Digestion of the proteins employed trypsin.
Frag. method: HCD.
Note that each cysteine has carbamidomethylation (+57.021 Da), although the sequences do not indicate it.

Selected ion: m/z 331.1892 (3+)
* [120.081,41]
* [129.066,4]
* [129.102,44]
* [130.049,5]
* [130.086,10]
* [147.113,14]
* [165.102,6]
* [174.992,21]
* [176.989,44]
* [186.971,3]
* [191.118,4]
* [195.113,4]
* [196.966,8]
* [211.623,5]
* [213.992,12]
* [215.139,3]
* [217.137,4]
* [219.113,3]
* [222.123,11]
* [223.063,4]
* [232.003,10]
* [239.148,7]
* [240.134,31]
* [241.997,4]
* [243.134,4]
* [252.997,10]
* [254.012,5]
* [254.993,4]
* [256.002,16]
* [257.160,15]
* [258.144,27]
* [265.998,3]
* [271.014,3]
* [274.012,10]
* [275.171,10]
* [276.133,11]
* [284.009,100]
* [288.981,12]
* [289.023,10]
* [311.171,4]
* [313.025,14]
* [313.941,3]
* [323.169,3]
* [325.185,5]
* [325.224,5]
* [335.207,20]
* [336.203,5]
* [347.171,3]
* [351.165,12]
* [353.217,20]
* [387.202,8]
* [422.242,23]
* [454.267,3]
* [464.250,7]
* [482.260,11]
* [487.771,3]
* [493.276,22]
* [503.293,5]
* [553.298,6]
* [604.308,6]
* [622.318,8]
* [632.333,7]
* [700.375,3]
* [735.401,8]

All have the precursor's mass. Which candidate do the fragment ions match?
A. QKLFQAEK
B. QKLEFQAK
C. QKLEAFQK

Choose C, QKLEAFQK. Matched b and y ions per candidate: 4 for A, 5 for B and 8 for C.

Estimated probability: 99%
Assignments: b2-H2O++ = 120.081; y1-H2O = 129.102; y1-NH3 = 130.086; y1 = 147.113; y3++ = 211.623; b2-H2O = 239.148; b2-NH3 = 240.134; b2 = 257.160; y2-NH3 = 258.144; y2 = 275.171; precursor-H2O+++ = 325.185; int. AFQ = 347.171; b3-NH3 = 353.217; y3 = 422.242; b4-NH3 = 482.260; y4 = 493.276; b5-NH3 = 553.298; y5-H2O = 604.308; y5 = 622.318; y6 = 735.401